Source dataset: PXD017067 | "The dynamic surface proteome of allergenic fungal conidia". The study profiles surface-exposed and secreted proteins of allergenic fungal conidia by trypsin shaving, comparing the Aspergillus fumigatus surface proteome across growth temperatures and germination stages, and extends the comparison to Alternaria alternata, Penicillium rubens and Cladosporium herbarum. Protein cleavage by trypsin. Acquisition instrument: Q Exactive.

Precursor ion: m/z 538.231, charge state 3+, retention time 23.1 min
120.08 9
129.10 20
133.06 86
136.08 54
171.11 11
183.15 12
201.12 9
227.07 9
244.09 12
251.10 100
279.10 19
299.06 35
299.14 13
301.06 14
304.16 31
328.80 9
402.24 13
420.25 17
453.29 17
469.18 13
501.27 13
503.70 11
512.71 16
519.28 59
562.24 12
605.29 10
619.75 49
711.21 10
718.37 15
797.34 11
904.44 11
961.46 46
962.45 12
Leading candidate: DYYKDDHSVDIEN, 99%
Modifications: none; Calculated mass: 1611.6689 Da; Intensity explained: 48%; Backbone bonds with an ion: 6 of 12; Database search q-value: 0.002; Measured neutral mass: 1611.671 Da
Fragment ions: y1 at 133.06, b2 at 279.10, b7(2+) at 469.18, b8(2+) at 512.71, b9(2+) at 562.24, b10(2+) at 619.75, y2-H2O at 244.09, b8-H2O(2+) at 503.70, a2 at 251.10, immonium Y at 136.08